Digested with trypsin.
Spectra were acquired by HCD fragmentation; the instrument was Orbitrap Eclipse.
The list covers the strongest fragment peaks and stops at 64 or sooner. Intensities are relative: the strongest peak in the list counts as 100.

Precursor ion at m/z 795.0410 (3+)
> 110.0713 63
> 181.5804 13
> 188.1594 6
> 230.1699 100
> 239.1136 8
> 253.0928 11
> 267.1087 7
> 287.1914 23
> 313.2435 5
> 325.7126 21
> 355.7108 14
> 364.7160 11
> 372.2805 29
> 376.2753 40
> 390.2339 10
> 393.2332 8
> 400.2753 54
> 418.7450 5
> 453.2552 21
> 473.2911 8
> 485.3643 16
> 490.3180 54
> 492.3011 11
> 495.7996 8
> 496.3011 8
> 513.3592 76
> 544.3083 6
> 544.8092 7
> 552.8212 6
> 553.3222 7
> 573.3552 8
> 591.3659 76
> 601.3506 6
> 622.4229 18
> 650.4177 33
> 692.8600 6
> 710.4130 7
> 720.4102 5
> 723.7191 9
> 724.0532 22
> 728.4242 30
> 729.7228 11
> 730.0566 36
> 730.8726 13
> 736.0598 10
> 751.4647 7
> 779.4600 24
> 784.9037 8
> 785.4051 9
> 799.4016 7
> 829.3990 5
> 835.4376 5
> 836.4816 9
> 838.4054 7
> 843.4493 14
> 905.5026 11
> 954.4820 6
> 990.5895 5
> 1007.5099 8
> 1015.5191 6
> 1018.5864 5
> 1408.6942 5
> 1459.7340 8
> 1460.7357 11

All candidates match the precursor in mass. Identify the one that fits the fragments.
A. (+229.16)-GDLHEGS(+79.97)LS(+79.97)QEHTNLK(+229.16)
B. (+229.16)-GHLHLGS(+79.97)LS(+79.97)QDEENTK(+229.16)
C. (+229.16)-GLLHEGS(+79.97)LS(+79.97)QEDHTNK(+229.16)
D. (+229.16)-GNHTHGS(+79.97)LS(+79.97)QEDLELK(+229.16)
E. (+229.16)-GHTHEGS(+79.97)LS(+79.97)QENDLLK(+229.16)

Option C: (+229.16)-GLLHEGS(+79.97)LS(+79.97)QEDHTNK(+229.16). The matched b and y ions number 2 for A, 4 for B, 15 for C, 2 for D and 3 for E.

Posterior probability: 99%
Peak labels:
110.0713 → immonium H
230.1699 → tag ion
239.1136 → HT internal
253.0928 → DH internal
267.1087 → HE internal
287.1914 → b1
325.7126 → b4++
355.7108 → y4-H2O++
364.7160 → y4++
372.2805 → a2
376.2753 → y1
390.2339 → b5++
400.2753 → b2
418.7450 → b6++
453.2552 → b7-H3PO4++
473.2911 → y2-NH3
485.3643 → a3
490.3180 → y2
513.3592 → b3
573.3552 → y3-H2O
591.3659 → y3
622.4229 → a4
650.4177 → b4
710.4130 → y4-H2O
728.4242 → y4
751.4647 → a5
779.4600 → b5
836.4816 → b6
843.4493 → y5
905.5026 → b7-H3PO4
954.4820 → y6-H2O
1018.5864 → b8-H3PO4